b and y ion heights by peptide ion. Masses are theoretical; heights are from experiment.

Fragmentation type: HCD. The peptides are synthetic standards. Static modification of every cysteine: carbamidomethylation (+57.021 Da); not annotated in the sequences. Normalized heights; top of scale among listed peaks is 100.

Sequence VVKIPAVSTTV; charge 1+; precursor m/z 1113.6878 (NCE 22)
- 327.239:4 [b3]
- 440.323:13 [b4]
- 537.376:1 [b5]
- 608.413:6 [b6]
- 674.372:100 [y7]
- 707.481:33 [b7]
- 787.456:14 [y8]
- 794.513:10 [b8]
- 895.561:13 [b9]
- 915.551:11 [y9]
- 996.609:22 [b10]
- 1014.619:2 [y10]

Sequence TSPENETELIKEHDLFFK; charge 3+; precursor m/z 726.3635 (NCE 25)
- 189.087:18 [b2]
- 554.334:3 [y4]
- 760.411:3 [y12²⁺]
- 881.954:21 [y14²⁺]
- 935.462:3 [y7]
- 946.475:15 [y15²⁺]
- 995.002:100 [y16²⁺]
- 1038.518:3 [y17²⁺]

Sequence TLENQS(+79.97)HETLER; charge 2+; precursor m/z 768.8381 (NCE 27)
- 175.119:66 [y1]
- 215.139:81 [b2]
- 344.182:35 [b3]
- 417.246:33 [y3]
- 518.293:57 [y4]
- 597.251:75 [y9²⁺]
- 647.336:46 [y5]
- 661.772:100 [y10²⁺]
- 718.314:36 [y11²⁺]
- 784.395:60 [y6]
- 951.393:46 [y7]

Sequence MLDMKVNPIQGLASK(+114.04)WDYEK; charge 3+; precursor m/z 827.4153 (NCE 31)
- 147.113:20 [y1]
- 245.132:52 [b2]
- 360.159:38 [b3]
- 416.706:10 [b7²⁺]
- 439.219:25 [y3]
- 465.233:75 [b8²⁺]
- 491.199:8 [b4]
- 554.246:26 [y4]
- 570.770:16 [y8²⁺]
- 585.804:10 [b10²⁺]
- 614.315:32 [b11²⁺]
- 619.294:11 [b5]
- 655.822:9 [y10²⁺]
- 718.363:16 [b6]
- 740.325:49 [y5]
- 776.394:8 [y12²⁺]
- 824.920:13 [y13²⁺]
- 832.406:100 [b7]
- 881.942:9 [y14²⁺]
- 929.458:12 [b8]
- 982.463:35 [y6]
- 995.523:19 [y16²⁺]
- 1042.542:45 [b9]
- 1061.043:12 [y17²⁺]
- 1069.495:75 [y7]
- 1118.557:36 [y18²⁺]
- 1140.532:84 [y8]
- 1175.099:12 [y19²⁺]
- 1227.622:19 [b11]
- 1253.616:14 [y9]
- 1310.638:59 [y10]
- 1438.696:39 [y11]

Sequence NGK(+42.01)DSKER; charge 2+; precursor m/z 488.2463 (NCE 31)
- 172.072:9 [b2]
- 175.119:26 [y1]
- 304.162:13 [y2]
- 342.177:32 [b3]
- 402.714:28 [y6²⁺]
- 431.225:100 [y7²⁺]
- 432.257:11 [y3]
- 519.289:40 [y4]
- 634.315:99 [y5]
- 804.421:22 [y6]
- 861.442:18 [y7]

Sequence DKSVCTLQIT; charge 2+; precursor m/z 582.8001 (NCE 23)
- 120.066:30 [y1]
- 233.150:53 [y2]
- 244.129:8 [b2]
- 331.161:2 [b3]
- 346.158:2 [b6²⁺]
- 361.208:15 [y3]
- 402.700:10 [b7²⁺]
- 430.230:15 [b4]
- 466.729:63 [b8²⁺]
- 474.292:3 [y4]
- 523.271:34 [b9²⁺]
- 575.340:4 [y5]
- 590.260:13 [b5]
- 691.308:9 [b6]
- 735.371:6 [y6]
- 804.392:22 [b7]
- 921.471:1 [y8]
- 932.451:100 [b8]
- 1045.535:22 [b9]